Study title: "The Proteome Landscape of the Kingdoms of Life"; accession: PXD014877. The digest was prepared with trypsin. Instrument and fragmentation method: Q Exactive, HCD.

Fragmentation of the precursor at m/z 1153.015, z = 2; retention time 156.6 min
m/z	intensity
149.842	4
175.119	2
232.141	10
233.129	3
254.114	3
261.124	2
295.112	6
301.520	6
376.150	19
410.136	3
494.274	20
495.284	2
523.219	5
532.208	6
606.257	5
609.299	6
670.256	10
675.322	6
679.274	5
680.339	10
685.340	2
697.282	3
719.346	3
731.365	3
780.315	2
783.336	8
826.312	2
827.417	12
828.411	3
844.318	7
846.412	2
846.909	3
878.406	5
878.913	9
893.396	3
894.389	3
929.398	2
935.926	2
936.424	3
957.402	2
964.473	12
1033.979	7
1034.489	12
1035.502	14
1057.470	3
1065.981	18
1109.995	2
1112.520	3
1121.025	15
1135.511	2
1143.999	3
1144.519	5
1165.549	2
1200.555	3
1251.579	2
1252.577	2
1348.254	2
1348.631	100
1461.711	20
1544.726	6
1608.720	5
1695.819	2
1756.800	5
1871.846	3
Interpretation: SSPYDFM(ox)LPSEAHFADYVGR, probability 0.99
Modifications: oxidation on M7
Formula: C104H145N25O33S
Cleavages seen: 15 of 19
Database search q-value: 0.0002
Residues the ladder does not order: P3-Y4, S10-E11, Y17-V18
Ions assigned:
175.12,y1
232.14,y2
233.13,int PY-28
254.11,b3-18
261.12,int PY
295.11,int FM(ox)
376.15,int PYD
410.14,int DFM(ox)
494.27,y4
523.22,int PYDF
532.21,b5-18
609.30,y5
670.26,int PYDFM(ox)
679.27,b6-18
680.34,y6
697.28,b6
731.37,y13^2
783.34,int PYDFM(ox)L
826.31,b7-18
827.42,y7
844.32,b7
846.41,y15-64^2
846.91,y15-64^2 M+1
878.41,y15^2
878.91,y15^2 M+1
935.93,y16^2
936.42,y16^2 M+1
957.40,b8
964.47,y8
1033.98,y18-64^2
1034.49,y18-64^2 M+1
1035.50,y9
1057.47,y18-17^2
1065.98,y18^2
1121.03,precursor-64^2
1144.00,precursor-18^2
1144.52,precursor-17^2
1251.58,y11
1252.58,y11 M+1
1348.63,y12
1461.71,y13